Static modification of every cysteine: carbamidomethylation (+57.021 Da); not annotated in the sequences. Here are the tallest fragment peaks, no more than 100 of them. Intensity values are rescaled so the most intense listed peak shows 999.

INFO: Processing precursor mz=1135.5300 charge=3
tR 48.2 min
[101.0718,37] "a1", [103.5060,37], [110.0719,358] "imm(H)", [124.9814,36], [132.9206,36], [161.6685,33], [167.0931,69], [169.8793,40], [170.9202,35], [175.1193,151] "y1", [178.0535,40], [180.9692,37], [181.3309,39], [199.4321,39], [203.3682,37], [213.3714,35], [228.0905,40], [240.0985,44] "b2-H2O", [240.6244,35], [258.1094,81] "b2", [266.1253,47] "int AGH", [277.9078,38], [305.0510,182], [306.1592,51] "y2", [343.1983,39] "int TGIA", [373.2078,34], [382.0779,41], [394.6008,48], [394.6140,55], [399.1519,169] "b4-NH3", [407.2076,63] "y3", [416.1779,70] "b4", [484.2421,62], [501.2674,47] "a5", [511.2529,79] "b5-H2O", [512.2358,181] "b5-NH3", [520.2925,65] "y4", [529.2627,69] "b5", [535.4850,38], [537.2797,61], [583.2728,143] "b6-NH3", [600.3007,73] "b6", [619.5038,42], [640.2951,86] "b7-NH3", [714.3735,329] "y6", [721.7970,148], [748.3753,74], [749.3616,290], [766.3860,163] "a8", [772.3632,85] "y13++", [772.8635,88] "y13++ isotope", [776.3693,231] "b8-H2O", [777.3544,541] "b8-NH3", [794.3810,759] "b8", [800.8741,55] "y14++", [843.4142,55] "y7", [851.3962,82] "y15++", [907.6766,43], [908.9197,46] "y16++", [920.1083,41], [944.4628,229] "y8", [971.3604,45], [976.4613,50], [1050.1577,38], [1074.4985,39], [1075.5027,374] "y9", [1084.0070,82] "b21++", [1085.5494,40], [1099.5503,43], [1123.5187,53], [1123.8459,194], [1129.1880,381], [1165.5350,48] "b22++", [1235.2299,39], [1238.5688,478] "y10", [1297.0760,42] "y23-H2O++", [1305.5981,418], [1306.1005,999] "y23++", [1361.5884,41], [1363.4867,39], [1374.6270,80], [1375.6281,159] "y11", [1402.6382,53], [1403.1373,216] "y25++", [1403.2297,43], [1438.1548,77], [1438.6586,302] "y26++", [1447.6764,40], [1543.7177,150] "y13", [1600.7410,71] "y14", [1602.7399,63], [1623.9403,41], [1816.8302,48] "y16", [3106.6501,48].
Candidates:
- QETGIAGHPTYQFSAN[+0.9840]TGPAHYMTEGHLTMR [highly likely]
Chemical formula: C147H218N42O48S2 | Share of listed intensity explained: 67% | Cleavages seen: 19 of 30 | From protein: Dual specificity tyrosine-phosphorylation-regulated kinase 1A (DYRK1A, Q13627) | Residues: 710-740

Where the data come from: The sample analysed here came from Homo sapiens. The protease here was trypsin. Fragmentation was carried out by HCD.